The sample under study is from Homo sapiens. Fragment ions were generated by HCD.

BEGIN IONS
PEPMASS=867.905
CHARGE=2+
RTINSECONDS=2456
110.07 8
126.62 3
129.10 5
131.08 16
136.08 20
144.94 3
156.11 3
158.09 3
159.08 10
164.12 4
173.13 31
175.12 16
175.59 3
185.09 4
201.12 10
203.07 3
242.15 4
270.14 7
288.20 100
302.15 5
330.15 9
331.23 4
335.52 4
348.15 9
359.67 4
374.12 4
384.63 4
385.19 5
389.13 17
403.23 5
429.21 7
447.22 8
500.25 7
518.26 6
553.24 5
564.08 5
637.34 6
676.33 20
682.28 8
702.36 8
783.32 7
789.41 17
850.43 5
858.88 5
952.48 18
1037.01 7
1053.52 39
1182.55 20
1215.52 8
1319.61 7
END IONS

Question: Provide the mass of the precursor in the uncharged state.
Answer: It comes to 1733.795 Da, via (m/z − 1.00728) × 2.

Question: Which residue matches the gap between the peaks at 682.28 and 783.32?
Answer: The step is 101.04; threonine (T) has residue mass 101.05 and matches it.

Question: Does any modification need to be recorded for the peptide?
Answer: No, none.

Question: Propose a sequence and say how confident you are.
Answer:
- VNSDHETYLSADDLR | 0.90

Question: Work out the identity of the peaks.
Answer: 175.12: y1; 288.20: y2; 403.23: y3; 518.26: y4; 676.33: y6; 789.41: y7; 952.48: y8; 1053.52: y9; 553.24: b5; 682.28: b6; 783.32: b7; 158.09: y1-17; 500.25: y4-18; 131.08: int. SA-28; 159.08: int. SA; 173.13: int. LS-28; 201.12: int. LS; 203.07: int. SD; 389.13: int. SADD; 110.07: imm(H); 136.08: imm(Y)

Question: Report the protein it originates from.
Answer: Serine/threonine-protein phosphatase 2A 55 kDa regulatory subunit B delta isoform (PPP2R2D, Q66LE6), residues 191 to 205.

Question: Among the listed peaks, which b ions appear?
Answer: b5, b6 and b7.

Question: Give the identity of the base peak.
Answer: Ion: y2. m/z: 288.20. Corresponds to the last 2 residues (LR), charge 1+.

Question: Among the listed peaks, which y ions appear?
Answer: y1, y2, y3, y4, y6, y7, y8 and y9.